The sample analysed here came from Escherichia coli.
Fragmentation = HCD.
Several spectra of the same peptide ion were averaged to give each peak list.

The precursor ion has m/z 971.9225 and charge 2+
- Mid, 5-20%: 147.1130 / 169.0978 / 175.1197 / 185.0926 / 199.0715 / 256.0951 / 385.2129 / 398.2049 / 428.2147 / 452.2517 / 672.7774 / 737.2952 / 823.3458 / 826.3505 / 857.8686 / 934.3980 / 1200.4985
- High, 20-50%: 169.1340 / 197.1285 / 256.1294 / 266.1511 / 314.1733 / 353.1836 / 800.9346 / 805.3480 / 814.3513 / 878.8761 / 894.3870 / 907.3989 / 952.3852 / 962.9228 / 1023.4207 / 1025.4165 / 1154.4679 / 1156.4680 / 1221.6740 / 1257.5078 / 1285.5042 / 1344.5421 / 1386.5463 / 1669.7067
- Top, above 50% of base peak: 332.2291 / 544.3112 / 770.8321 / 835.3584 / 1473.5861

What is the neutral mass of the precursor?
1941.830 Da, obtained as 2 × (m/z − 1.00728).

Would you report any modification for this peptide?
Yep: glutathionylation on C11.

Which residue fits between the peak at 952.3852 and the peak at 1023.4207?
The residue matching the gap of 71.0355 is alanine (A), residue mass 71.0371.

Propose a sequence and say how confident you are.
VSSPVSTMMAC[Glutathione]PDGKK (0.99)

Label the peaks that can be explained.
y11 (1473.59) | y5 (544.31) | y13++ (835.36) | y3 (332.23) | internal PV-CO (169.13) | y8 (1154.47) | y7 (1023.42) | y10 (1386.55) | y9 (1285.50) | internal PV (197.13) | b3-H2O (256.13) | b4-H2O (353.18) | y13 (1669.71) | y14++ (878.88) | y6 (952.39) | precursor-H2O++ (962.92) | y13-H2O++ (826.35) | b2-H2O (169.10) | internal PDGK (398.20) | internal PVST (385.21) | y11++ (737.30) | b5-H2O (452.25) | y1 (147.11) | internal SP (185.09)

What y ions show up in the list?
y1, y3, y5, y6, y7, y8, y9, y10, y11, y13 and y14.

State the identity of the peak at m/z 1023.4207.
The ion y7 gives the peak at m/z 1023.4207; it corresponds to the last 7 residues (ACPDGKK), charge 1+.